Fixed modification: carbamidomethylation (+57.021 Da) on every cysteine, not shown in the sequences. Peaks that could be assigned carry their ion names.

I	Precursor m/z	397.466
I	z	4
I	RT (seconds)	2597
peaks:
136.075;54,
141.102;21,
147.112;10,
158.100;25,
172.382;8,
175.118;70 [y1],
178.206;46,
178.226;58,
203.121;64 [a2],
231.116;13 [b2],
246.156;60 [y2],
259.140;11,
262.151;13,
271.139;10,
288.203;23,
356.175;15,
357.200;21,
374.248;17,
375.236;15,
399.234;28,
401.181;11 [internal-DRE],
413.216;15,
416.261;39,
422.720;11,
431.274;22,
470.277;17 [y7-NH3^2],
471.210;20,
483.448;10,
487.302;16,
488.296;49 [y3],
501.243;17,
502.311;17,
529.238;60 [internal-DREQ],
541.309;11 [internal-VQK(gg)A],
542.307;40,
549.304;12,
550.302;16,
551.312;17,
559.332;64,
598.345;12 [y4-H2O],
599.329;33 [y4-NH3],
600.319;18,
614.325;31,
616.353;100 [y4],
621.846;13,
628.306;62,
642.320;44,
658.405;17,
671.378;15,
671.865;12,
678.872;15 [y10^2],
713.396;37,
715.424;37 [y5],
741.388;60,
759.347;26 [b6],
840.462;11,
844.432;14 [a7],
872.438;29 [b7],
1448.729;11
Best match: MVDREQLVQK(gg)AR, probability 99%
PTMs: a diglycine remnant of ubiquitin on K10; Elemental formula: C65H115N23O21S; Calculated mass: 1585.8359 Da; Matched intensity: 38%; Bonds covered: 7 of 11; Source protein: 14-3-3 protein gamma (YWHAG, P61981); Neutral mass: 1585.835 Da; Order not fixed by the main ion series: M1-V2, D3-Q6

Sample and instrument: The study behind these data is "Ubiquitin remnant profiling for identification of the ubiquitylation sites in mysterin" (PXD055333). Species: Homo sapiens. HEK293T lysates trypsin-digested; K-ε-GG ubiquitin remnant peptides enriched (PTMScan kit); EASY-nLC 1200 C18 120-min gradient; Orbitrap Fusion Lumos DDA, HCD 30%. Recorded for this sample: strain: HEK293T; material: cells; genotype: mysterin RING finger mutant (H4014N) overexpression; extract: K-ε-GG ubiquitin remnant peptide enrichment. For digestion, trypsin was used. MS/MS on Orbitrap Fusion Lumos, fragmentation by HCD.